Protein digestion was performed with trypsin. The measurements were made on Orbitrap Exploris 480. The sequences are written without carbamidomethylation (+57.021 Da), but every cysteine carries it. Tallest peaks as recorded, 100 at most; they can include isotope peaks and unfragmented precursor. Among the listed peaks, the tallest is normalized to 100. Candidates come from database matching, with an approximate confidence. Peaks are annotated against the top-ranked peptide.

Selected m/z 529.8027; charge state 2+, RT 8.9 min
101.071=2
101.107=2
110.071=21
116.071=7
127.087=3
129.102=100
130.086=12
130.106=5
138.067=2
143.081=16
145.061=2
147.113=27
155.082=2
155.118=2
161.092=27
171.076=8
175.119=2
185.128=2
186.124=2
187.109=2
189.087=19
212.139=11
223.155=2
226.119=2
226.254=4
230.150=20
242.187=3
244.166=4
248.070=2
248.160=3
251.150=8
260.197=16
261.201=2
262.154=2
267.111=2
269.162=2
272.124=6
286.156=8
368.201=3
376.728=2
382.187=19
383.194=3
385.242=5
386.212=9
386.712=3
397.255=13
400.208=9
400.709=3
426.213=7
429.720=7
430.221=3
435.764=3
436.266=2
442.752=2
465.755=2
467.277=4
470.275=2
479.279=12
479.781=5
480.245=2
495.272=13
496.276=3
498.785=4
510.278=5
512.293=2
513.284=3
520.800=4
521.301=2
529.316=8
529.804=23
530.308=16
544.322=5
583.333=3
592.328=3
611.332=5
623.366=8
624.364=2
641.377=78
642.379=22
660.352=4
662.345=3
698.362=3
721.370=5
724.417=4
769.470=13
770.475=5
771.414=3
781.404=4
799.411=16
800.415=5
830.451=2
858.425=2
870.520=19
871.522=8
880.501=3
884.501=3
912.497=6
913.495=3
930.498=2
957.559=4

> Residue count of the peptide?
Peptide length = 9 residues.

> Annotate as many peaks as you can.
- y1 +K, 147.113
- y2 +L, 260.197
- y3 +H, 397.255
- y4 +F, 544.322
- y5 +P, 641.377
- y6 +K, 769.470
- y6²⁺, 385.242
- y7 +T, 870.520
- y7²⁺, 435.764
- y8 +S, 957.559
- y8²⁺, 479.279
- b2 +TS, 189.087
- b6, 662.345
- b7 +H, 799.411
- b7²⁺, 400.208
- b8 +L, 912.497
- y1-H2O, 129.102
- y1-NH3, 130.086
- y2-H2O, 242.187
- y6-NH3²⁺, 376.728
- y8-H2O²⁺, 470.275
- b2-H2O, 171.076
- b3-H2O, 272.124
- b7-H2O, 781.404
- a2, 161.092
- a7, 771.414
- a8, 884.501
- p-H2O²⁺, 520.800
- p²⁺, 529.804
- TK-H2O internal, 212.139
- HL-CO internal, 223.155
- TK internal, 230.150
- HL internal, 251.150
- PFH internal, 382.187
- PFHL internal, 495.272
- KPFH internal, 510.278
- Imm-K, 101.107
- Imm-H, 110.071
- y1-H2O iso1, 130.106
- y2 iso1, 261.201
- PFH internal iso1, 383.194
- b7²⁺ iso1, 400.709
- y7²⁺ iso1, 436.266
- y8²⁺ iso1, 479.781
- PFHL internal iso1, 496.276
- p-H2O²⁺ iso1, 521.301
- p²⁺ iso1, 530.308
- y5 iso1, 642.379
- y6 iso1, 770.475
- b7 iso1, 800.415
- y7 iso1, 871.522
- b8 iso1, 913.495

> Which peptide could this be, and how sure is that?
TSTKPFHLK (almost certain, 99%)

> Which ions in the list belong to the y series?
y1, y2, y3, y4, y5, y6, y7 and y8.

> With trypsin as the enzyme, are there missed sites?
Missed cleavages: none.